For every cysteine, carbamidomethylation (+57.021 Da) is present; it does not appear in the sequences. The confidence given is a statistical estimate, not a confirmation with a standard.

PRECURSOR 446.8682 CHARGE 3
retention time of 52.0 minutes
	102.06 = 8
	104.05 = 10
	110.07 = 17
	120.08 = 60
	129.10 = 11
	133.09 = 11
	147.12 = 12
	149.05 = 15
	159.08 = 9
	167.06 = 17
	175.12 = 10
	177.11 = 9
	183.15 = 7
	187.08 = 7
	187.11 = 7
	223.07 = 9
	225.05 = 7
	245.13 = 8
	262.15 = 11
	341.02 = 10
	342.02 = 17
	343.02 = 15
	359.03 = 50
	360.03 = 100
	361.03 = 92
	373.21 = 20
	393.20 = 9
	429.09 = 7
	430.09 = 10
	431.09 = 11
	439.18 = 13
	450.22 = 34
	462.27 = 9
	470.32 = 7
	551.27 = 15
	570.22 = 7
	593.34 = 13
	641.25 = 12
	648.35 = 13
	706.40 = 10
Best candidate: DWHMAFTGMSR
Conf.: near certain, 99%
Theoretical neutral mass: 1337.5645 Da
Precursor error: +13.6 ppm
Explained intensity: 29%
Observed mass: 1337.583 Da
Peptide ends: one end was not made by the enzyme
Residues whose order the peaks leave open: D1-H3
Assigned peaks:
m/z 104.05: Imm-M
m/z 110.07: Imm-H
m/z 120.08: Imm-F
m/z 175.12: y1
m/z 245.13: y2-NH3
m/z 262.15: y2
m/z 393.20: y3
m/z 439.18: b3
m/z 450.22: y4
m/z 551.27: y5
m/z 570.22: b4
m/z 641.25: b5

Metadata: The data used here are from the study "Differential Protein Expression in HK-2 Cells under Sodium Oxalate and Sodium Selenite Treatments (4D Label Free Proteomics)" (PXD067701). Species: Homo sapiens. Experimental condition: strain: HK-2; material: cells. The digestion used trypsin. Instrument and fragmentation method: Q Exactive, HCD.